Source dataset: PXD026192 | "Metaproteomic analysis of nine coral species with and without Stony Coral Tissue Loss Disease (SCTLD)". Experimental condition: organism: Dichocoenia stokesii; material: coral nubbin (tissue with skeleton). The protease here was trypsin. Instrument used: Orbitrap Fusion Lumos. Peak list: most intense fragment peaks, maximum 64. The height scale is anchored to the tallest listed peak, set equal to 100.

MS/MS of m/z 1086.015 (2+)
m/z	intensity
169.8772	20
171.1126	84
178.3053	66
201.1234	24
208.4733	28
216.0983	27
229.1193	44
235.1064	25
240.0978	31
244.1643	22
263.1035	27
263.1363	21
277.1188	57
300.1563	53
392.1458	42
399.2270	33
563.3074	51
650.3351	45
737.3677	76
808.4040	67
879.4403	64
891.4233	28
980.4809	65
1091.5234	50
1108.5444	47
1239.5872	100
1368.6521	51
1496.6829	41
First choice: VALDFEQEMQTAASSSSIEK
Match probability: 0.50
Next best: VALDFEQEMQTAASSSSLEK, 0.50
These differ only by I and L, which have the same mass.
Peaks accounted for (top candidate):
- 171.1126: b2
- 201.1234: internal SI
- 229.1193: internal LD
- 235.1064: internal DF-CO
- 263.1035: internal DF
- 277.1188: internal FE
- 300.1563: internal ALD
- 392.1458: internal DFE
- 399.2270: b4
- 563.3074: y5
- 650.3351: y6
- 737.3677: y7
- 808.4040: y8
- 879.4403: y9
- 980.4809: y10
- 1091.5234: y11-NH3
- 1108.5444: y11
- 1239.5872: y12
- 1496.6829: y14